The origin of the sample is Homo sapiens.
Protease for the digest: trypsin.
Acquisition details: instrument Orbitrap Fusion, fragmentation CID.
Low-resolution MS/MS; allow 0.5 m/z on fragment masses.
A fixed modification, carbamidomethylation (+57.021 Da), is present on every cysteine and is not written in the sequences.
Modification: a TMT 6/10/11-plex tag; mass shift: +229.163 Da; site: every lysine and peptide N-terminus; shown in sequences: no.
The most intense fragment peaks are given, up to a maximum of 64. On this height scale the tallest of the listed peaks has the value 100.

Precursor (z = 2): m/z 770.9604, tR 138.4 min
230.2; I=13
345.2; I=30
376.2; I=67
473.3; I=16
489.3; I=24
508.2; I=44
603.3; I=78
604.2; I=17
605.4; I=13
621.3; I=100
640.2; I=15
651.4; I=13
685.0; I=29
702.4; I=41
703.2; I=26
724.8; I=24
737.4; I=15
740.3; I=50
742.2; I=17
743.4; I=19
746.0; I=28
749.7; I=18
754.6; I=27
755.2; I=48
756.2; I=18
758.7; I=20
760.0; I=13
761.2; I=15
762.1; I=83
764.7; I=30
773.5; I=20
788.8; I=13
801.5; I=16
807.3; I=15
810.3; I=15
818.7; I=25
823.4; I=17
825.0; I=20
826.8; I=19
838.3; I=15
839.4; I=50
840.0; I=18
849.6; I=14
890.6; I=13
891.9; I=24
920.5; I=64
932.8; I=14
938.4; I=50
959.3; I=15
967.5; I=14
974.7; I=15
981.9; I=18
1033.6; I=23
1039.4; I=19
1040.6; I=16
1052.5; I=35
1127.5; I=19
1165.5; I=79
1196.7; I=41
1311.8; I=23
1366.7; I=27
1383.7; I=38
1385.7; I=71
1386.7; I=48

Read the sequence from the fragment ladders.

Taking the precursor at m/z 770.9604 with its charge of 2+, we get a neutral mass of 1539.906 Da.

Reading the y ions from the C-terminus, with water plus a proton (19.018) as the start:
y1 376.2: +357.2 = K(+229.16)
y2 489.3: +113.1 = L/I
y3 603.3: +114.0 = N
y4 702.4: +99.1 = V
y5 773.5: +71.1 = A
y6 920.5: +147.0 = F
y7 1033.6: +113.1 = L/I
y8 1196.7: +163.1 = Y
Last y -> MH+ (whole peptide): 344.2 = D with the terminal +229.16

In the b series, reading runs from the N-terminus and begins at a proton (1.007):
b1 345.2: +344.2 = D with the terminal +229.16
b2 508.2: +163.0 = Y
b3 621.3: +113.1 = L/I
b5 839.4: +218.1 = a gap that could be A + F, or A + M(+15.99), or M + S
b6 938.4: +99.0 = V
b7 1052.5: +114.1 = N
b8 1165.5: +113.0 = L/I
How far from the last b ion to MH+ minus water? 357.4 = K(+229.16)

The match is DYLFAVNIK (calculated mass 1539.907 Da). Note that the steps do not separate L from I.

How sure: confident
Fragment ions:
y1: 376.2
y2: 489.3
y3: 603.3
y4: 702.4
y5: 773.5
y6: 920.5
y7: 1033.6
y8: 1196.7
b1: 345.2
b2: 508.2
b3: 621.3
b5: 839.4
b6: 938.4
b7: 1052.5
b8: 1165.5
parent-H2O++: 762.1
y3 isotope: 604.2